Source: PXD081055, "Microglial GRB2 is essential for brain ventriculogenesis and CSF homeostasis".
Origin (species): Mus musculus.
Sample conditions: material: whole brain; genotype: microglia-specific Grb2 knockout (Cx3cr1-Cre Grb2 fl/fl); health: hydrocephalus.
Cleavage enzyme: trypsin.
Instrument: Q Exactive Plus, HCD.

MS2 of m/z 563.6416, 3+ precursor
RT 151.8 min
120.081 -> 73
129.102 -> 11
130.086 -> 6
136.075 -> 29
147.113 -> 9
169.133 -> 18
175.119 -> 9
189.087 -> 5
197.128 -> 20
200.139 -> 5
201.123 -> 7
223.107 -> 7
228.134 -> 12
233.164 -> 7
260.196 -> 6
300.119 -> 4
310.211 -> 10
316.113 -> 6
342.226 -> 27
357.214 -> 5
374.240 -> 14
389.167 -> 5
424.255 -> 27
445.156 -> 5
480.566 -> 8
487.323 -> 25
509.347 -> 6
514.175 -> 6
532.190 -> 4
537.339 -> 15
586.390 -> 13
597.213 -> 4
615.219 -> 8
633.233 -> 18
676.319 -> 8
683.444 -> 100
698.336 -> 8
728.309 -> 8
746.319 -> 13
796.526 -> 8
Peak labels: 147.113 [y1] | 260.196 [y2] | 374.240 [y3] | 487.323 [y4] | 586.390 [y5] | 683.444 [y6] | 342.226 [y6++] | 796.526 [y7] | 189.087 [b2] | 389.167 [b4] | 633.233 [b6] | 746.319 [b7] | 129.102 [y1-H2O] | 130.086 [y1-NH3] | 357.214 [y3-NH3] | 300.119 [b3-H2O] | 615.219 [b6-H2O] | 728.309 [b7-H2O] | 169.133 [int(PV-CO)] | 197.128 [int(PV)] | 200.139 [int(LN-CO)] | 228.134 [int(LN)] | 310.211 [int(IPV)] | 316.113 [int(AED)] | 424.255 [int(PVLN)] | 445.156 [int(EAED)] | 537.339 [int(PVLNI)] | 120.081 [F immonium]
Candidates: {"TSEAEDIFIPVLNIK": "near certain, 99%"}
Mods: none
Chemical formula: C77H125N17O25
Calculated monoisotopic mass: 1687.9033 Da
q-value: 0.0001
Organism: Mus musculus
Measured neutral mass: 1687.903 Da
Stretches of unproven order: T1-S2, E3-A4, E5-D6